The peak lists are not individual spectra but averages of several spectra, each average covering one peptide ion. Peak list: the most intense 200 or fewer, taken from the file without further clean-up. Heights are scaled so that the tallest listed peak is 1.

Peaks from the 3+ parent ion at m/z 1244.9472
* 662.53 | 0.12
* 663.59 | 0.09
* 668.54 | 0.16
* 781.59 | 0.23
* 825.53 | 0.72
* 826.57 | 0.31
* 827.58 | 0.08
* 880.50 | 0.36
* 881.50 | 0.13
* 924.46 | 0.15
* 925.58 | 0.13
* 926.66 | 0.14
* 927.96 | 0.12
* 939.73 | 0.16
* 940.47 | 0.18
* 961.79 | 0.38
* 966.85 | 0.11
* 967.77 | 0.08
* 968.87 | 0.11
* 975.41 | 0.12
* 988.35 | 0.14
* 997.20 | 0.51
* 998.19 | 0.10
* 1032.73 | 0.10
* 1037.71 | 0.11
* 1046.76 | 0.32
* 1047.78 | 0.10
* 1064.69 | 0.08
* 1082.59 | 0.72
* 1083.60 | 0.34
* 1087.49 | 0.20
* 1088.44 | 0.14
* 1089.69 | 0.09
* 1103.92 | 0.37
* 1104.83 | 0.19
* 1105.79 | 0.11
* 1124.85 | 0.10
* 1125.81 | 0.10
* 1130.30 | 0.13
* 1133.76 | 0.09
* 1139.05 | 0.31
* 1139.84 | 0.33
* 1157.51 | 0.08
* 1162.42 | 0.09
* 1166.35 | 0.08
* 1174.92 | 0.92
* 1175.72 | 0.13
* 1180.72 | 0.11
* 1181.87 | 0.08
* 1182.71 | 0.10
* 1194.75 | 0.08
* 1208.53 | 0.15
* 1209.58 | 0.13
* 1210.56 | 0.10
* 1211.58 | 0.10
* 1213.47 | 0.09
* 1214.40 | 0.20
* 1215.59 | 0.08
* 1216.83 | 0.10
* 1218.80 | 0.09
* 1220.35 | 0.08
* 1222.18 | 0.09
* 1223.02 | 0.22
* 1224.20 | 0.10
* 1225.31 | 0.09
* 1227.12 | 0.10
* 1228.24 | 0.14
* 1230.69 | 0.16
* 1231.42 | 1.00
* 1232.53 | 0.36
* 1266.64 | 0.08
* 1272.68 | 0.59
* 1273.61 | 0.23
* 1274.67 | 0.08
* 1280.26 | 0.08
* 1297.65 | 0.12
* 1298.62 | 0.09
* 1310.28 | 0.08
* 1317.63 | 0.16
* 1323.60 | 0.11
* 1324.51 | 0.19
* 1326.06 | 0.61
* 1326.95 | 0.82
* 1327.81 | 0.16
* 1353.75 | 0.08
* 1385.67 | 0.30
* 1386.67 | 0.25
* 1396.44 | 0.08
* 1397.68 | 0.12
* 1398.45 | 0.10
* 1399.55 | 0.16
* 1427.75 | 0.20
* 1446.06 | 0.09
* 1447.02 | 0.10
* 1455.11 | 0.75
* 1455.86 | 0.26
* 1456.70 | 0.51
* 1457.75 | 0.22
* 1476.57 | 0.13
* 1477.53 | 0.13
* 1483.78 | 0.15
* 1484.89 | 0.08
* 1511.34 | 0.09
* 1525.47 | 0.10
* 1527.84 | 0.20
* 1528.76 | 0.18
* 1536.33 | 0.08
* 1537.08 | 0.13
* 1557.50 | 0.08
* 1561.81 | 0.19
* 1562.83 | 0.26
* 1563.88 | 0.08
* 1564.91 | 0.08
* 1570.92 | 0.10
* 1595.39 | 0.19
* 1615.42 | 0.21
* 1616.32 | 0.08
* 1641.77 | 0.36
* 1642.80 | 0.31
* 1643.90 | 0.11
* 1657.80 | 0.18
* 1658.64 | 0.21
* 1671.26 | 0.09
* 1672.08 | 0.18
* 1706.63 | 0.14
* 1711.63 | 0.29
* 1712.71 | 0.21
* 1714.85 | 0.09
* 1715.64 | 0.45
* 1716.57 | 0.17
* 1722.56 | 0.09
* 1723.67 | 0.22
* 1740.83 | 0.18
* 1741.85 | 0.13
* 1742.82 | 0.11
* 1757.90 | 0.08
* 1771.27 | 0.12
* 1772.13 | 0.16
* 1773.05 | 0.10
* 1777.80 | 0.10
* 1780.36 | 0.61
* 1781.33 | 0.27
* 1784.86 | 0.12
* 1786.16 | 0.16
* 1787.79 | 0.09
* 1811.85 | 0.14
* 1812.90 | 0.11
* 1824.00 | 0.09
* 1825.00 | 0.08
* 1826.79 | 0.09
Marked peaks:
825.53  y6
940.47  y7 +D
1087.49  y8 +F
1215.59  y9 +Q
1272.68  y10 +G
1385.67  y11 +L
1456.70  y12 +A
1641.77  y14 +NA
1740.83  y15 +V
1811.85  y16 +A
1125.81  y20(2+)
1218.80  y21(2+) +W
1326.06  y24(2+) +GTG
880.50  b5
1082.59  b7 +SD
1483.78  b11
1784.86  b14 +TAE
961.79  b15(2+) +H
997.20  b16(2+) +A
1046.76  b17(2+) +V
1103.92  b18(2+) +N
1139.05  b19(2+) +A
1174.92  b20(2+) +A
1231.42  b21(2+) +L
1455.11  b25(2+)
1536.33  b26(2+) +Y
1722.56  b29(2+) +C(+57.02)LV
1780.36  b30(2+) +D
1297.65  y23(2+) or b10
826.57  y6 isotope
881.50  b5 isotope
1083.60  b7 isotope
1088.44  y8 isotope
1273.61  y10 isotope
1386.67  y11 isotope
1457.75  y12 isotope
1484.89  b11 isotope
1642.80  y14 isotope
1741.85  y15 isotope
1812.90  y16 isotope
Best match: (+304.21)-SIYIVSDGTGWTAEHAVNAALGQFDYC(+57.02)LVDR (0.99)
Monoisotopic mass: 3731.8197 Da
Matched intensity: 46%
Cleavages seen: 19 of 30
Protein match: Pyruvate, phosphate dikinase regulatory protein 1, chloroplastic (RP1, O49562)
Position in protein: 117-147
Organism: Arabidopsis thaliana

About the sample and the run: The material is from Arabidopsis thaliana. The technique used to fragment the peptides was CID. The fragment scans are low resolution (about ±0.5 m/z).